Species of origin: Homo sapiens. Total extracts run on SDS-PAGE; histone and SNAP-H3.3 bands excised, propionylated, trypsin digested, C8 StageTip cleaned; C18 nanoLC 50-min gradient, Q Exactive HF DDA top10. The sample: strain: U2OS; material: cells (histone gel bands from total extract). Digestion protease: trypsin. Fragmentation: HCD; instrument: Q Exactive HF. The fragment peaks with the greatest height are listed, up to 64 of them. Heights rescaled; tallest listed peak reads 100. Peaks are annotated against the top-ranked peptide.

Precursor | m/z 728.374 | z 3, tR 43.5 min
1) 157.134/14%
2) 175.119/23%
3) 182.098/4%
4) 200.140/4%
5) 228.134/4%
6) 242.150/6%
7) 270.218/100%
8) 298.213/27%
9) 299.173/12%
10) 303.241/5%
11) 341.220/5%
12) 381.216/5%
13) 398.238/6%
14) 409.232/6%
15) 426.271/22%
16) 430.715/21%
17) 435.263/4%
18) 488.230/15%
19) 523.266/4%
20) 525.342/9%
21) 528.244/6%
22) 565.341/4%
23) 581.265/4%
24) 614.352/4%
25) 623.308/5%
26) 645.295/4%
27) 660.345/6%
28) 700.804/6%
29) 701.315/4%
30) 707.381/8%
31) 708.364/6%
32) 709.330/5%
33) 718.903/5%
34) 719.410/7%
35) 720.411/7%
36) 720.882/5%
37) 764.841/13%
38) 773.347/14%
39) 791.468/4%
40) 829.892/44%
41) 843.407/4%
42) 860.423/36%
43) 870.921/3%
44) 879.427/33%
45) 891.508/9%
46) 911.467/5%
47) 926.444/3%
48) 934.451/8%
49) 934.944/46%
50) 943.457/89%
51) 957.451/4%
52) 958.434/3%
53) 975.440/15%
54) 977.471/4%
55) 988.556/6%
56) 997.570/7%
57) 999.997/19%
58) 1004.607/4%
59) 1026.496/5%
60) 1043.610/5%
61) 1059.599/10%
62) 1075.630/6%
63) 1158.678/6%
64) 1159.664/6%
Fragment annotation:
mz,ion
175.12,y1 +R
660.35,y5
860.42,y7 +AE
430.72,y7 2+
488.23,y8 2+ +D
581.27,y10 2+ +AD
645.30,y11 2+ +Q
773.35,y13 2+ +QQ
829.89,y14 2+ +L
879.43,y15 2+ +V
943.46,y16 2+ +Q
1000.00,y17 2+ +I
298.21,b2 +K[Propionyl]I
426.27,b3 +Q
525.34,b4 +V
700.80,y12-NH3 2+
764.84,y13-NH3 2+
870.92,y15-NH3 2+
934.45,y16-H2O 2+
934.94,y16-NH3 2+
1075.63,b9-H2O
157.13,a1
270.22,a2
200.14,int(QV-CO)
228.13,int(QV)
242.15,int(IQ)
341.22,int(IQV)
Candidates: {"K[Propionyl]IQVLQQQADDAEERAER": "85%", "[Propionyl]-KIQVLQQQADDAEERAER": "5%"}
Modified residues: propionylation on K1
Molecular formula: C90H151N29O34
Monoisotopic mass: 2182.0978 Da
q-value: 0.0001
Observed mass: 2182.100 Da
Residues the ladder does not order: A9-D10, A12-E13, E14-E17